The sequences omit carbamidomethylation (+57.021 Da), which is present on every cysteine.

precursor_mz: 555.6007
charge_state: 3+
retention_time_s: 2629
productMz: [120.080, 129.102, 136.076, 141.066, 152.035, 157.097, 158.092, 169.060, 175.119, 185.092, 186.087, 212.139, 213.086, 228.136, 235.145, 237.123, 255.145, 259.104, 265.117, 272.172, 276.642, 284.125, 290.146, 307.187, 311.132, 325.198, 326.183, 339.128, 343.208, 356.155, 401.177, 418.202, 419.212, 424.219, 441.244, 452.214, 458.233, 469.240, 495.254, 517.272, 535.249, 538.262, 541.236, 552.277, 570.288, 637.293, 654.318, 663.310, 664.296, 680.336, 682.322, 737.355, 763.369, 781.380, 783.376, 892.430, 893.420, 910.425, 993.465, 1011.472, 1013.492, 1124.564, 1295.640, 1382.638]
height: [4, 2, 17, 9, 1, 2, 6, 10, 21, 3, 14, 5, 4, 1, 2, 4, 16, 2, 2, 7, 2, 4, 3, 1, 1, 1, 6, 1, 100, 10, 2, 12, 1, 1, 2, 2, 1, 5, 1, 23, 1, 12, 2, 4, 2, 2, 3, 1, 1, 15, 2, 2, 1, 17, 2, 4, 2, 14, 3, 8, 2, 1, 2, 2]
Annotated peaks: 175.119: y1 +R, 290.146: y2 +D, 418.202: y3 +Q, 517.272: y4 +V, 680.336: y5 +Y, 781.380: y6 +T, 910.425: y7 +E, 1011.472: y8 +T, 1124.564: y9 +L, 186.087: b2 +AN, 541.236: b6, 654.318: b7 +L, 401.177: y3-NH3, 663.310: y5-NH3, 763.369: y6-H2O, 993.465: y8-H2O, 169.060: b2-NH3, 637.293: b7-NH3, 737.355: b8-H2O, 158.092: a2, 255.145: a3, 157.097: int PS-CO, 185.092: int PS, 228.136: int NL, 237.123: int TY-CO, 259.104: int SGN, 265.117: int TY, 356.155: int NPSG, 469.240: int PSGNL, 570.288: int PSGNLT, 136.076: immonium Y
Candidate peptides:
1. ANPSGNLTETYVQDR, 0.99
PTMs: none
Precursor mass error: +0.1 ppm
Explained intensity: 53%
Cleavages seen: 10 of 14
Protein: Filamin-A (FLNA, P21333)
Residues the ladder does not order: A1-N2, P3-N6

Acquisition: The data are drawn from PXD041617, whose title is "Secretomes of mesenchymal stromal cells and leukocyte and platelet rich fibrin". Sample: Homo sapiens. Sample details: material: L-PRF conditioned medium; extract: conditioned medium, 3 kDa ultrafiltration. Enzymatic digestion was performed using trypsin. Spectra were recorded on LTQ Orbitrap Elite using HCD fragmentation.